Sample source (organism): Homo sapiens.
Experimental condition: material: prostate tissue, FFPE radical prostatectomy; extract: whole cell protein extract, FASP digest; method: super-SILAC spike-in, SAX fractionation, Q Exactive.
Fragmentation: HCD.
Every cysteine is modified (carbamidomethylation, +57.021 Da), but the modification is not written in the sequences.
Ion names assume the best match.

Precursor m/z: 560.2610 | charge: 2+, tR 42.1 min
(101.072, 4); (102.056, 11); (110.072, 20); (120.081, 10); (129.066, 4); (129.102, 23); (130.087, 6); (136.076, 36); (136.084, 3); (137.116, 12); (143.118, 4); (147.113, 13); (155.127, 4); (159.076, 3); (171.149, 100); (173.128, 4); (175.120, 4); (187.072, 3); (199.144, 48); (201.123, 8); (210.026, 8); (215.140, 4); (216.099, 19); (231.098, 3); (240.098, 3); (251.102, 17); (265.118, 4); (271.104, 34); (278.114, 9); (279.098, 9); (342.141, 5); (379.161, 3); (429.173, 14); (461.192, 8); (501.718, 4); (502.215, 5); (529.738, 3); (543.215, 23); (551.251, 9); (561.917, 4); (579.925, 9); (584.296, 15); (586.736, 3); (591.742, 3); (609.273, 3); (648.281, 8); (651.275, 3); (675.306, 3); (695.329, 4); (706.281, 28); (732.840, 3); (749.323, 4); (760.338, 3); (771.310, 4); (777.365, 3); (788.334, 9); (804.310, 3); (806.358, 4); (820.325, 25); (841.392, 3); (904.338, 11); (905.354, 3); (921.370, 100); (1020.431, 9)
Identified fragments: y2 +HD = 271.104, y3 +A = 342.141, y4 +S = 429.173, y5 +N = 543.215, y6 +Y = 706.281, y7 +N = 820.325, y8 +T = 921.370, y8²⁺ = 461.192, y9 +V = 1020.431, b2 +VV = 199.144, y8-NH3 = 904.338, y9-H2O²⁺ = 501.718, a2 = 171.149, precursor-H2O²⁺ = 551.251, internal SA = 159.076, internal VT-CO = 173.128, internal VT = 201.123, internal TN = 216.099, internal NY = 278.114, internal TNY = 379.161, immonium H = 110.072, immonium Y = 136.076, y9-H2O²⁺ isotope = 502.215
First choice: VVTNYNSAHD
Probability correct: 0.99
Mods: none
Elemental formula: C47H70N14O18
Theoretical neutral mass: 1118.4993 Da
Precursor error: +7.3 ppm
Explained intensity: 68%
Protein match: Protein-glutamine gamma-glutamyltransferase 2 (TGM2, P21980)
Residues: 297-306